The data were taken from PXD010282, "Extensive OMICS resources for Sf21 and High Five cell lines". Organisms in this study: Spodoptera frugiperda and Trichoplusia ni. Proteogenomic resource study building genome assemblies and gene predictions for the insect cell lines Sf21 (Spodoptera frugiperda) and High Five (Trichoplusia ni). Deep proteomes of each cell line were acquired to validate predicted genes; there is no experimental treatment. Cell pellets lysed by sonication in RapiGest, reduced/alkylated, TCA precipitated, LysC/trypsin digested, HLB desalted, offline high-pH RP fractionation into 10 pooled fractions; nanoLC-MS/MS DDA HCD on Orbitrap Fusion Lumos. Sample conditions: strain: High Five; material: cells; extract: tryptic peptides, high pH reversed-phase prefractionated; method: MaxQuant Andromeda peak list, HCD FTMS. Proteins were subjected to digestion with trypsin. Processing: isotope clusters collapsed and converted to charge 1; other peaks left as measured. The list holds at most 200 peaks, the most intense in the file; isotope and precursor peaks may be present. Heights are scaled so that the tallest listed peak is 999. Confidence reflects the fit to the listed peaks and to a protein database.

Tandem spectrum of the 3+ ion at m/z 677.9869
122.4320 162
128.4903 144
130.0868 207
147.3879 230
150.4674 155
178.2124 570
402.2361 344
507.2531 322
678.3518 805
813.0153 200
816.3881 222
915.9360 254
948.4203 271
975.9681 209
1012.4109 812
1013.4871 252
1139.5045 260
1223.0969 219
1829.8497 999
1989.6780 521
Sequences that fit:
1. TTPTTHQDHPGDVDVQQR - 60%
Precursor neutral mass: 2030.939 Da
Explained peaks:
m/z 507.25: y9^2
m/z 816.39: y14^2
m/z 1013.49: y9
m/z 1829.85: y16